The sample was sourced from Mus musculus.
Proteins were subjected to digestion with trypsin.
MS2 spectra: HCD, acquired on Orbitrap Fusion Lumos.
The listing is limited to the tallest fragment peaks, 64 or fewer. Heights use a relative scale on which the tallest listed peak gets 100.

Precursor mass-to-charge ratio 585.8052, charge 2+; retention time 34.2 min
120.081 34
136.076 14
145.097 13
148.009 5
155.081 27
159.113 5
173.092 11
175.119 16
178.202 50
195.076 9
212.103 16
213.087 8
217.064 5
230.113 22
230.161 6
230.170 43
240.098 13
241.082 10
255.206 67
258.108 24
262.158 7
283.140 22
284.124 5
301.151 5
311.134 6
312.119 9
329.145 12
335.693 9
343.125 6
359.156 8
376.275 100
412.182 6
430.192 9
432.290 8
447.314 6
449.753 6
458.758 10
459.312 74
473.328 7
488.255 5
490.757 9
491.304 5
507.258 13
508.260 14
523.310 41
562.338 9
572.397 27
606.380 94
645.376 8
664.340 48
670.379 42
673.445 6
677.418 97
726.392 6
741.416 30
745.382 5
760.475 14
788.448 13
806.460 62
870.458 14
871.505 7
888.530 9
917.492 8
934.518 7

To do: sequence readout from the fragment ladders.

The precursor has m/z 585.8052 and charge 2+, which gives a neutral mass of 1169.596 Da.

Start at 19.018 (water plus a proton) and follow the y series from the C-terminus:
y1 376.275: +357.257 = K(+229.16)
y2 523.310: +147.035 = M(+15.99)
y3 670.379: +147.069 = F
y4 741.416: +71.037 = A
y5 870.458: +129.042 = E
Delta mass, final y ion to intact peptide (MH+): 300.15 = unidentified residues

b series read N-terminus first; origin at a proton (1.007):
b2 173.092: +172.085 = a gap, perhaps A + T
b3 301.151: +128.059 = Q
b4 430.192: +129.041 = E

So far the sequence reads {172.085}QEAFM[+15.9949]K[+229.1629], with masses in place of the unread parts.

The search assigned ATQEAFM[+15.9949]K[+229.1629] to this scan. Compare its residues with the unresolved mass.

- AT: calculated 172.085, observed 172.085
Its calculated mass is 1169.595 Da, and the precursor gives 1169.596.

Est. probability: 99%
Matched peaks:
imm(F): 120.081
a(2): 145.097
b(2)-18: 155.081
b(2): 173.092
cleaved tag: 230.170
b(3)-18: 283.140
b(3)-17: 284.124
b(3): 301.151
int. QEA-18: 311.134
int. QEA: 329.145
int. TQE: 359.156
y(1): 376.275
b(4)-18: 412.182
b(4): 430.192
y(2)-64: 459.312
y(6)-18^2: 490.757
y(2): 523.310
y(3)-64: 606.380
y(3): 670.379
y(4)-64: 677.418
y(4): 741.416
y(5)-64: 806.460
y(5): 870.458
y(6)-64: 934.518